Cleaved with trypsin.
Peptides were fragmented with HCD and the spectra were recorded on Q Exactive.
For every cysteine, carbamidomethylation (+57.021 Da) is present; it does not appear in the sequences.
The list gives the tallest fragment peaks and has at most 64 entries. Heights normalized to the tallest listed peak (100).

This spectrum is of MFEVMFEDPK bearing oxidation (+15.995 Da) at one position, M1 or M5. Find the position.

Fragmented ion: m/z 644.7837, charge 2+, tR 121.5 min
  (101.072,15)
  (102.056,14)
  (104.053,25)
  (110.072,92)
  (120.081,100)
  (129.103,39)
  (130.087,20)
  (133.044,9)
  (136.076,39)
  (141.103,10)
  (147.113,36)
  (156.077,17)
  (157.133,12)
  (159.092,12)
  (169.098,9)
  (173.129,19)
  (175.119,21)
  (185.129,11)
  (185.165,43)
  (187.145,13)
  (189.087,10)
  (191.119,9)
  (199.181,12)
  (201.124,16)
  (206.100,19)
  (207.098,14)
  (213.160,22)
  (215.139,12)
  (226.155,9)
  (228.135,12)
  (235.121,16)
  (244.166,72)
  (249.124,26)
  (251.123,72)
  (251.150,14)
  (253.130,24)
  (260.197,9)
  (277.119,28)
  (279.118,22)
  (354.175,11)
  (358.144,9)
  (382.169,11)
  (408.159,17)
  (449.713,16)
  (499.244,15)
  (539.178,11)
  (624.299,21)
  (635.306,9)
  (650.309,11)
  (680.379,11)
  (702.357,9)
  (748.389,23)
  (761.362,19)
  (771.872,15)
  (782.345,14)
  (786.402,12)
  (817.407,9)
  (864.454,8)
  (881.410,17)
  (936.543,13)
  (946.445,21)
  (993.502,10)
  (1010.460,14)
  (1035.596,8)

It is M5, and not M1, that fits b2 at 279.118, b3 at 408.159 and y7 at 881.410. M5 bears the modification, and the peptide is MFEVM[Oxidation]FEDPK.

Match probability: 0.99
Fragment ions: {"102.056": "E immonium", "104.053": "M immonium", "120.081": "F immonium", "129.103": "y1-H2O", "130.087": "y1-NH3", "147.113": "y1", "226.155": "y2-H2O", "244.166": "y2", "251.123": "a2", "279.118": "b2", "408.159": "b3", "635.306": "y5", "782.345": "y6", "817.407": "y7-CH4SO", "881.410": "y7", "1010.460": "y8"}